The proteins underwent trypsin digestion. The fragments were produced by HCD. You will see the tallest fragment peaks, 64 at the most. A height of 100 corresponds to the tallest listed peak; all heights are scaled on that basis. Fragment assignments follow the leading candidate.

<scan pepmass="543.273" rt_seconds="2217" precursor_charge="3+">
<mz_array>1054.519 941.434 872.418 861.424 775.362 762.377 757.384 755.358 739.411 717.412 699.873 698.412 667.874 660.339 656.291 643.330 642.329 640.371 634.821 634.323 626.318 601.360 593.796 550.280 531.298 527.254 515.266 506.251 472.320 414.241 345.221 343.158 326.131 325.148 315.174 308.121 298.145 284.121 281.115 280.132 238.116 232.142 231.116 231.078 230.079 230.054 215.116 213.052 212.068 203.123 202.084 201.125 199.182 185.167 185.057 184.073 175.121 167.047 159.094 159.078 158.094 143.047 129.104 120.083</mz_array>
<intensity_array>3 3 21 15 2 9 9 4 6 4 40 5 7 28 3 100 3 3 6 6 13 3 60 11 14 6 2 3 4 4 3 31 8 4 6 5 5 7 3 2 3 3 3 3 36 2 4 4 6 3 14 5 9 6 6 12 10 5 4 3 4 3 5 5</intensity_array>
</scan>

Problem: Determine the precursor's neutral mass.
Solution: The calculation (m/z − 1.00728) × 3 returns 1626.797 Da.

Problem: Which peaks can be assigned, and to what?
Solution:
mz,ion
315.174,SAR internal
325.148,b_3-H2O
326.131,b_3-NH3
343.158,b_3
345.221,y_3
414.241,VSAR internal
506.251,y_8-NH3(2+)
531.298,y_4
550.280,y_9(2+)
593.796,y_10(2+)
634.323,y_11-H2O(2+)
634.821,y_11-NH3(2+)
642.329,y_5-H2O
643.330,y_11(2+)
660.339,y_5
699.873,y_12(2+)
757.384,y_13(2+)
775.362,y_6
872.418,y_7

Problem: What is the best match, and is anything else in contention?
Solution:
  NDIVSARPDEWLGR - 99%

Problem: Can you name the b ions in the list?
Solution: b3.